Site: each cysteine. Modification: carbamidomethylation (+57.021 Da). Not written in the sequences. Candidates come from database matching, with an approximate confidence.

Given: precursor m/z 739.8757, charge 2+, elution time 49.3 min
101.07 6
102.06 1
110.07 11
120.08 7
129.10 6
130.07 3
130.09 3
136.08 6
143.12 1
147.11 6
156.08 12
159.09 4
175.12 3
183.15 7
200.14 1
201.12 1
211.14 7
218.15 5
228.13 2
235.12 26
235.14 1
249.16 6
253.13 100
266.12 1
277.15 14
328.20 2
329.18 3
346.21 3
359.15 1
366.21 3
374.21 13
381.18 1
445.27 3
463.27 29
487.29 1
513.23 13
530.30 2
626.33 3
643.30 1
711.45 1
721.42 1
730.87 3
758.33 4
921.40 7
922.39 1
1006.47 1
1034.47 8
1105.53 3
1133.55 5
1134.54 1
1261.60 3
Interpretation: EREIDDYIVQAK
Confidence in the match: confident
Competing matches: none
Elemental formula: C64H103N17O23
Calculated mass: 1477.7413 Da
Matched intensity: 22%
Bond coverage: 7 of 11
Species: Homo sapiens
Precursor neutral mass: 1477.737 Da
Order not fixed by the main ion series: E1-D5
Peak labels:
ion	m/z
b8	1034.47
b7	921.40
y1	147.11
imm Y	136.08
y1-H2O	129.10
imm Q	101.07
y2	218.15
b9	1133.55
b6	758.33
y3-NH3	329.18
b10	1261.60
y1-NH3	130.09
y4	445.27
precursor-H2O 2+	730.87
y3	346.21
y3-H2O	328.20
b5	643.30
y6	721.42
y2-H2O	200.14
a1	102.06
y2-NH3	201.12

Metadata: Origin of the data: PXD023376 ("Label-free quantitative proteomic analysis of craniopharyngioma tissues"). Organism: Homo sapiens. Frozen tumor tissue digested with trypsin; label-free nanoLC-MS/MS on Ultimate 3000 RSLC with EASY-Spray C18 50 cm column coupled to Q Exactive Plus, data-dependent top-15 HCD acquisition. Recorded for this sample: material: tumor tissue; clinical group: adamantinomatous craniopharyngioma. Enzyme: trypsin. Acquisition details: instrument Q Exactive Plus, fragmentation HCD.